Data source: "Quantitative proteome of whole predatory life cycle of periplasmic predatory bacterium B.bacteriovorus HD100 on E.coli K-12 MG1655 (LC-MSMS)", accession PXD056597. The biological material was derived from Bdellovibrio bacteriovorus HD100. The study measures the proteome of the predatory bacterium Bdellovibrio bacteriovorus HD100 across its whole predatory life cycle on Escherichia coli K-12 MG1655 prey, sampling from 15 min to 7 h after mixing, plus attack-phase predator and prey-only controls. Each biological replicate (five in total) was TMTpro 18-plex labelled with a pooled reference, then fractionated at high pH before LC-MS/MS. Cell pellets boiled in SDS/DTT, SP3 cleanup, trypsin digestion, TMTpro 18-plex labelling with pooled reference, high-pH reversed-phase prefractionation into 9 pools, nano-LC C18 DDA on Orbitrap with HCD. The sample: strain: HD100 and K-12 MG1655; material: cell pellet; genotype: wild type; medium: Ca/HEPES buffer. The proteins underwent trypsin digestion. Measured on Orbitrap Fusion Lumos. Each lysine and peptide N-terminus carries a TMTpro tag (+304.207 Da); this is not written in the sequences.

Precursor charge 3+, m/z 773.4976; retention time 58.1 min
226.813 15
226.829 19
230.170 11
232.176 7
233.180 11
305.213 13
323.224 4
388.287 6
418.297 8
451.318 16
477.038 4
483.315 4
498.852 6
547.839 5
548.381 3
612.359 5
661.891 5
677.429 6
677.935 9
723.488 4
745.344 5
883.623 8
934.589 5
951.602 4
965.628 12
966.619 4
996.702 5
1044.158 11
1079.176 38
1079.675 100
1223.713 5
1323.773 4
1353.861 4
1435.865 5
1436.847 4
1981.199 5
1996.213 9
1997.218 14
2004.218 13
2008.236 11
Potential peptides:
1. LKDEEVLKK: 0.80
2. LKDEEVIKK: 0.15
Leucine and isoleucine cannot be told apart here.
Measured neutral mass: 2317.471 Da
Peak assignments for the leading candidate: whole tag (305.213); b1 (418.297); y1 (451.318); b3++ (483.315); y3++ (498.852); b4++ (547.839); y4++ (548.381); b5++ (612.359); b6++ (661.891); y6++ (677.429); y6++ isotope (677.935); y2 (883.623); b8++ (934.589); b3 (965.628); y3 (996.702); b5 (1223.713); y6 (1353.861); b7 (1435.865)